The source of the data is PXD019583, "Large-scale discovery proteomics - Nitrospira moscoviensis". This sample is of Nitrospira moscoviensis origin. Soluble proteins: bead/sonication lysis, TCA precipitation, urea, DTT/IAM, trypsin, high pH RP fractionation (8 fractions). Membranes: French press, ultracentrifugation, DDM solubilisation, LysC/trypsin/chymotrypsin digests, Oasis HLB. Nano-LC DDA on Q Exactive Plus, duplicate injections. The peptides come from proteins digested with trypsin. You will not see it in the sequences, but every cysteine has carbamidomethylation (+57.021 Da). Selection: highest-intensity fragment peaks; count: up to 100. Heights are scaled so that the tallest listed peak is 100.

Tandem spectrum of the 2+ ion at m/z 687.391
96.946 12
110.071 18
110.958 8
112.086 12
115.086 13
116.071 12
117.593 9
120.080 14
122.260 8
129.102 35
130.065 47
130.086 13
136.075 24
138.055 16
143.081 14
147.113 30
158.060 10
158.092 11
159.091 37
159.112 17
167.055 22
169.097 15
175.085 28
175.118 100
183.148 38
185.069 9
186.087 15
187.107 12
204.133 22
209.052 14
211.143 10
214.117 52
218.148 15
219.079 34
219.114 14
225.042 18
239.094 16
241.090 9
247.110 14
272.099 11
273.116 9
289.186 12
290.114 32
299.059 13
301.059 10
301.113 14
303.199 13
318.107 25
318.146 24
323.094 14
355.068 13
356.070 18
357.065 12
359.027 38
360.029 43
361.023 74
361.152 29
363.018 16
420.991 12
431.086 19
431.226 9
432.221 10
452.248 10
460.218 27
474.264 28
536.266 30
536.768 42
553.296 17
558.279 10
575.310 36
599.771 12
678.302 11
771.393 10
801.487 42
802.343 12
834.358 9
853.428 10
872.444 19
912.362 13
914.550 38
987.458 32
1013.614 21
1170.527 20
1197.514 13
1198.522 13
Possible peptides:
  AAAM(ox)VLIITGNVGK | near certain, 99%
Formula: C60H108N16O18S; Bonds covered: 10 of 13; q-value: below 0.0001; Protein: Putative Nitrite oxidoreductase, alpha subunit (NITMOv2_4538, A0A0K2GJY5); Observed mass: 1372.767 Da
What each peak is: b3 214.117 | y8 801.487 | y9 914.550 | y6 575.310 | y1-18 129.102 | int. AAM(ox) 290.114 | y1 147.113 | b4 361.152 | y5 474.264 | b5 460.218 | int. AM(ox)V 318.146 | y2 204.133 | y10 1013.614 | b2 143.081 | y3 303.199 | y1-17 130.086 | a2 115.086 | y2-17 187.107 | y6-17 558.279 | int. AM(ox)VL 431.226 | int. TGN 273.116